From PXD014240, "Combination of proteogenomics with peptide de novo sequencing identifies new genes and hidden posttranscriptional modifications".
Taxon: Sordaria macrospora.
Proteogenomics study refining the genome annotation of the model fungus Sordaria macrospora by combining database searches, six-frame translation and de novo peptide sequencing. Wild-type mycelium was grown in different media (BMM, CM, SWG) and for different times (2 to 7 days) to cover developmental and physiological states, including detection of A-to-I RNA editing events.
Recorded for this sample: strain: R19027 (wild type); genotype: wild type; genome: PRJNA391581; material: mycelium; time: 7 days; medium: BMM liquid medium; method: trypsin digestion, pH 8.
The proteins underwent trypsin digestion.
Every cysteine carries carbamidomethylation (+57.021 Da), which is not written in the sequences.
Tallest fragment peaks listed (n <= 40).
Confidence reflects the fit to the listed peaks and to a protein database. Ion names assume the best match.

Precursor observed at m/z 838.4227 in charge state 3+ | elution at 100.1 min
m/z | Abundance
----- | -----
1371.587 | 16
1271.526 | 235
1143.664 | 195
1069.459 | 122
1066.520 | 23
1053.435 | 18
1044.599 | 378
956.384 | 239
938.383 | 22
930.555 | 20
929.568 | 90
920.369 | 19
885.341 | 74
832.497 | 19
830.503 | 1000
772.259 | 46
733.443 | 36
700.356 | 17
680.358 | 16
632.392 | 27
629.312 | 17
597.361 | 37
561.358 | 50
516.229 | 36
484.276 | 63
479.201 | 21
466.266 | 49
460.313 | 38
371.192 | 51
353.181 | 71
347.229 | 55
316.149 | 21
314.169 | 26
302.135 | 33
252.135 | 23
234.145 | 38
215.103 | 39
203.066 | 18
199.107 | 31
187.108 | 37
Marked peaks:
| m/z | ion |
|---|---|
| 187.108 | int. DV-CO |
| 199.107 | int. PT |
| 203.066 | int. SD |
| 215.103 | int. DV |
| 234.145 | y2 |
| 302.135 | int. SDV |
| 314.169 | int. DVV |
| 316.149 | int. LSD |
| 347.229 | y3 |
| 371.192 | int. PTAT |
| 460.313 | y4 |
| 484.276 | int. PTATI |
| 561.358 | y5 |
| 597.361 | int. PTATII |
| 632.392 | y6 |
| 733.443 | y7 |
| 772.259 | b7 |
| 830.503 | y8 |
| 885.341 | b8 |
| 929.568 | y9 |
| 938.383 | b9-H2O |
| 956.384 | b9 |
| 1044.599 | y10 |
| 1069.459 | b10 |
| 1143.664 | y11 |
| 1271.526 | b12 |
Candidates, best first:
1. M(+15.99)SSFGDMIALSDVVDVPTATIISK (confidence 0.65)
2. MSSFGDM(+15.99)IALSDVVDVPTATIISK (confidence 0.35)
The peaks do not settle the modification site.
Protein match: MGS-like domain-containing protein (SMACR_05730, A0A8S8ZBR0); Neutral mass: 2512.246 Da